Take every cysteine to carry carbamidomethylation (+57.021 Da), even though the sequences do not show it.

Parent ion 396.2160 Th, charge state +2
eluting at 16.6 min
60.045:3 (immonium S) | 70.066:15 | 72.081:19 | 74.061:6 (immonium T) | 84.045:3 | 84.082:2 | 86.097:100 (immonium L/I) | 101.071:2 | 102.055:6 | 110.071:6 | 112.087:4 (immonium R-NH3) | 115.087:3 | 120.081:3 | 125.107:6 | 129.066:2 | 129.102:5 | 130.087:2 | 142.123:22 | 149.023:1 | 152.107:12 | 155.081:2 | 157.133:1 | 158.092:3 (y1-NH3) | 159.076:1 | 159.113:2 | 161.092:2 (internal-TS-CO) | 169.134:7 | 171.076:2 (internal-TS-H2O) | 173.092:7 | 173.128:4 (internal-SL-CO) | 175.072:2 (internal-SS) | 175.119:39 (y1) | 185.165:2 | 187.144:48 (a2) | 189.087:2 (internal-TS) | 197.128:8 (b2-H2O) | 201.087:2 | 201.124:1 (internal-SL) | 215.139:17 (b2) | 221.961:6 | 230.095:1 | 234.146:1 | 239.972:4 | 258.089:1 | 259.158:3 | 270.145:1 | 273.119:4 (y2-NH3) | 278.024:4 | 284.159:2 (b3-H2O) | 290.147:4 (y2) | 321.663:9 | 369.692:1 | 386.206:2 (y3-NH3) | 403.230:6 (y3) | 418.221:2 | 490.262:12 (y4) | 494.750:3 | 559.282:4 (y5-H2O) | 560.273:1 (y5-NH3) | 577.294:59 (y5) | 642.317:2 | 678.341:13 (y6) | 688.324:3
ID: LTSSLDR
Estimated confidence: high, 99%
Calculated mass: 790.4185 Da
Intensity explained: 67%
Backbone bonds with an ion: 6 of 6
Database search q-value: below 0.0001
Source protein: 3-hydroxybutyryl-CoA dehydrogenase (Beta-hydroxybutyryl-CoA dehydrogenase) (BHBD) (FRAAL1983, Q0RPA0)
Residues the ladder does not order: none

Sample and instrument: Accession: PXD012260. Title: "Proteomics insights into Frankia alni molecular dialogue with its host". organism=Frankia alni ACN14a. Proteomic profiling of the nitrogen-fixing actinobacterium Frankia alni ACN14a to define proteins involved in its molecular dialogue with its actinorhizal plant host. Enzyme used for proteolysis: trypsin. MS/MS acquired on Q Exactive.